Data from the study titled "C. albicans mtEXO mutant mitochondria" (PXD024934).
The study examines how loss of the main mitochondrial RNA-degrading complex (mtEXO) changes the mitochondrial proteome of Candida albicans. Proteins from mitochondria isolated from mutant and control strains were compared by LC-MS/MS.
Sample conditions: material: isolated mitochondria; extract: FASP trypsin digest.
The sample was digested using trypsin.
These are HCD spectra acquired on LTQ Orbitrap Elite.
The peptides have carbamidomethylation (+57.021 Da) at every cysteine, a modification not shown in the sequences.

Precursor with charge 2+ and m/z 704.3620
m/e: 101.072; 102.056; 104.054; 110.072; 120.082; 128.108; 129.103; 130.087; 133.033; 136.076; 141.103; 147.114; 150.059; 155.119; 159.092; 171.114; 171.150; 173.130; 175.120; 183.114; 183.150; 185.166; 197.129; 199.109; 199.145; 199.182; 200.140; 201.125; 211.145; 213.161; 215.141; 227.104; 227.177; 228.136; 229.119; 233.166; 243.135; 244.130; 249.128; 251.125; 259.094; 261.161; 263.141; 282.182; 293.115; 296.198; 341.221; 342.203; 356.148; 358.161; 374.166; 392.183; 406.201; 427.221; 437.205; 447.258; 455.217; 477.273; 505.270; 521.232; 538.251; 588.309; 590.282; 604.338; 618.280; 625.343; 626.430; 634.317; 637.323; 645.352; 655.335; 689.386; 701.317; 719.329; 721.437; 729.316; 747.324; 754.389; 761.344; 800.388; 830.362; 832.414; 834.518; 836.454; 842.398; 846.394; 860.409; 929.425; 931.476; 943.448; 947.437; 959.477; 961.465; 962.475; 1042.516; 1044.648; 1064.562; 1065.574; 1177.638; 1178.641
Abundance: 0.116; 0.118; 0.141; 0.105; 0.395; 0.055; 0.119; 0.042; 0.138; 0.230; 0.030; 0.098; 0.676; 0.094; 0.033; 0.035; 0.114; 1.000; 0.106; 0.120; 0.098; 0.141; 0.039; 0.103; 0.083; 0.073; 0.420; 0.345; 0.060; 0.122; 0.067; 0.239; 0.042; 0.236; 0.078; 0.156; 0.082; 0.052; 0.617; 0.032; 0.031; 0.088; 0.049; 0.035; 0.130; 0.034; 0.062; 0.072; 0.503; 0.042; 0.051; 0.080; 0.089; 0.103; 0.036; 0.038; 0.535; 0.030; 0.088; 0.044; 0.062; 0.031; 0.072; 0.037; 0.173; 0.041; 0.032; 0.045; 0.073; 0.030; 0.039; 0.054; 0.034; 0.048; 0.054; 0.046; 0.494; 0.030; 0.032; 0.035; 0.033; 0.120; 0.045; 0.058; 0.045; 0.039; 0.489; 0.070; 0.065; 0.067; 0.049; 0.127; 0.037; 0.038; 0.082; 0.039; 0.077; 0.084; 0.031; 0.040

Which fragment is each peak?
150.059 y1 +M | 249.128 y2 +V | 201.125 b2 +TV | 427.221 b4 +PE | 655.335 b6 +EV | 947.437 b8 +YE | 183.114 b2-H2O | 538.251 b5-H2O | 637.323 b6-H2O | 800.388 b7-H2O | 929.425 b8-H2O | 1042.516 b9-H2O | 173.130 a2 | 342.203 int. ELV | 356.148 int. PEE | 358.161 int. EEV | 392.183 int. EVY | 406.201 int. YEL | 455.217 int. VPEE | 505.270 int. VYEL | 618.280 int. PEEVY | 747.324 int. PEEVYE | 102.056 E immonium | 104.054 M immonium | 136.076 Y immonium

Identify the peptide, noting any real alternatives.
TVPEEVYELVVM 0.99

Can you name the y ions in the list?
y1 and y2.

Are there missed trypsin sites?
Count: 0.